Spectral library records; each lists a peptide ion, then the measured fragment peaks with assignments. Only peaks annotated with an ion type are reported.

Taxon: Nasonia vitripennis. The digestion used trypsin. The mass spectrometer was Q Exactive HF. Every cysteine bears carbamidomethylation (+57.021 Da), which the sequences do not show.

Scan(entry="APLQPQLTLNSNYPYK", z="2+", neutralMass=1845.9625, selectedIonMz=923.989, peaks={129.102: (38, "y1-H2O"), 136.075: (36, "Imm-Y"), 141.102: (134, "a2"), 147.112: (61, "y1"), 169.097: (243, "b2"), 183.149: (67, "int. PL-CO"), 211.143: (78, "int. PL"), 226.118: (91, "int. QP"), 233.127: (43, "int. YP-CO"), 242.149: (43, "int. LQ"), 261.123: (53, "int. YP"), 264.170: (187, "b3-H2O"), 282.180: (209, "b3"), 310.176: (46, "y2"), 339.202: (401, "int. PLQ"), 382.244: (93, "a4"), 393.213: (60, "b4-NH3"), 407.227: (321, "y3"), 410.238: (539, "b4"), 570.292: (61, "y4"), 684.332: (41, "y5"), 719.369: (116, "y12++"), 771.363: (74, "y6"), 774.392: (65, "y13-H2O++"), 885.409: (101, "y7"), 998.489: (107, "y8"), 1081.526: (61, "y9-H2O"), 1099.538: (183, "y9"), 1212.623: (117, "y10"), 1340.684: (45, "y11"), 1420.709: (97, "y12-NH3"), 1437.734: (1000, "y12"), 1548.774: (45, "y13-NH3"), 1678.872: (44, "y14")})
Assignment confidence: 99%